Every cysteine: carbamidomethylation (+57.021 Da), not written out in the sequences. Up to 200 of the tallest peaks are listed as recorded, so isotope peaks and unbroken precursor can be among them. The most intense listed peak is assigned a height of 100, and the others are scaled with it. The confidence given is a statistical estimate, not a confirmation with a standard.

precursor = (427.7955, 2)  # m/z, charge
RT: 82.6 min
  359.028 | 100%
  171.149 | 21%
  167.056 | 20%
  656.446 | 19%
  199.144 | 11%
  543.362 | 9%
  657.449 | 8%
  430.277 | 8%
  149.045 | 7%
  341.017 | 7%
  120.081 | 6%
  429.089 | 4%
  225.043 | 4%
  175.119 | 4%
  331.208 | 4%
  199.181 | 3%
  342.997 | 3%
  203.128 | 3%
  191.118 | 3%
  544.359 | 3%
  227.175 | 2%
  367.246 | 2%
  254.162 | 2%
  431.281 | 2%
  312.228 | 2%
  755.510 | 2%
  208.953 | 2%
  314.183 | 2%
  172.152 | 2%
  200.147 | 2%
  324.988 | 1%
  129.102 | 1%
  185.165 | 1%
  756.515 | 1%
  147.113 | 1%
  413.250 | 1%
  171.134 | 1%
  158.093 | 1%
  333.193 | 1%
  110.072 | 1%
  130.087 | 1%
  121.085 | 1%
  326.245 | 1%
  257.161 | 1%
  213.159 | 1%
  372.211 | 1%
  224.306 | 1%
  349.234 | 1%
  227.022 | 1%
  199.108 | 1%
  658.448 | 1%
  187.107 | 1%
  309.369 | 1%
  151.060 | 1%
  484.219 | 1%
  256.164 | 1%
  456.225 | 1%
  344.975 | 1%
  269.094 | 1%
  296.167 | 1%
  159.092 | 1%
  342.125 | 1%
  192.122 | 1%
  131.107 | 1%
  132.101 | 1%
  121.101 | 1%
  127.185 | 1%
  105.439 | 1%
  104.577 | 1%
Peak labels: 158.093 -> y1-NH3 | 171.149 -> a2 | 172.152 -> a2 13C | 175.119 -> y1 | 199.144 -> b2 | 200.147 -> b2 13C | 256.164 -> internal-VGV | 257.161 -> y2-NH3 | 312.228 -> b3 | 314.183 -> y3-NH3 | 326.245 -> internal-VLL | 331.208 -> y3 | 413.250 -> y4-NH3 | 430.277 -> y4 | 431.281 -> y4 13C | 543.362 -> y5 | 656.446 -> y6 | 657.449 -> y6 13C | 658.448 -> y6 13C2 | 755.510 -> y7 | 756.515 -> y7 13C
Best match: VVLLVGVR
Posterior probability: 0.99
PTMs: none; Calculated mass: 853.5749 Da; Error: +1.8 ppm; Intensity explained: 34%; Cleavages seen: 6 of 7; Protein match: EF-hand domain-containing protein (CHLRE_16g652400v5, A0A2K3CSY2); Residues: 796-803; Precursor neutral mass: 853.576 Da; Stretches of unproven order: G6-V7

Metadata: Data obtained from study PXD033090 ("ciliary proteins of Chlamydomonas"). The sample was taken from Chlamydomonas reinhardtii. Sample details: strain: 21gr (CC-1690, mt+); genotype: wild type; material: cilia. The enzyme used for digestion was trypsin. The fragmentation method was HCD, and the measurements were made on Q Exactive HF.